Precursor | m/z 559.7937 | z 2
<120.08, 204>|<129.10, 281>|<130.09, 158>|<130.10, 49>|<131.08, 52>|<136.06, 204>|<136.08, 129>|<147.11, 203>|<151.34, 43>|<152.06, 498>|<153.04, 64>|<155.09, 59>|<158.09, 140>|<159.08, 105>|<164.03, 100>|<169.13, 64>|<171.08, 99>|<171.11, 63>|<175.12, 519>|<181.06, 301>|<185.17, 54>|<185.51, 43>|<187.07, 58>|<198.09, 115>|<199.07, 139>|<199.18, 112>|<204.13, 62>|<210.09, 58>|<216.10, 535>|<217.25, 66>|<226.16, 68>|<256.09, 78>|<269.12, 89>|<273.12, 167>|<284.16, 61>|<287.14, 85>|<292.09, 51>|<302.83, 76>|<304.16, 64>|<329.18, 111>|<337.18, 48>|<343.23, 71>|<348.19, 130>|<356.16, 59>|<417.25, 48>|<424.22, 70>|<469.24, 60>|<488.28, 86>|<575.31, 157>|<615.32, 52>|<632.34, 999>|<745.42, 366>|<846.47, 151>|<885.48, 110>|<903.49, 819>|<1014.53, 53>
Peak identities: y1 at 175.12, y2 at 304.16, y3 at 417.25, y4 at 488.28, y5 at 575.31, y6 at 632.34, y7 at 745.42, y8 at 846.47, y9 at 903.49, b2 at 216.10, b3 at 273.12, y1-NH3 at 158.09, y2-NH3 at 287.14, y9-H2O at 885.48, y10-NH3 at 1014.53, b2-H2O at 198.09, b2-NH3 at 199.07, b3-NH3 at 256.09, b4-H2O at 356.16, b5-H2O at 469.24, int. GT-CO at 131.08, int. GT at 159.08, int. LG at 171.11, int. GTLG at 329.18
Top hit: SQGTLGSAIER
Confidence: high, 99%
Next best: none
Modifications: none
Chemical formula: C45H79N15O18
Calculated mass: 1117.5728 Da
Precursor error: +0.1 ppm
Share of listed intensity explained: 58%
Cleavages seen: 9 of 10
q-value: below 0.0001
Neutral mass: 1117.573 Da

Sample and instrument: The study's record names Candida albicans and Proteus mirabilis HI4320. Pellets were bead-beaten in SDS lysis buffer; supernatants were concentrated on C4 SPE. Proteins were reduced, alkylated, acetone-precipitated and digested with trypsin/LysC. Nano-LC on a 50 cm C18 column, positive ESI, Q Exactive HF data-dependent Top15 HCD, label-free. Conditions of this sample: strain: HI4320; medium: KBM cell culture medium; treatment: none (unconditioned medium); time: 5 h. For digestion, trypsin was used. Instrument: Q Exactive HF.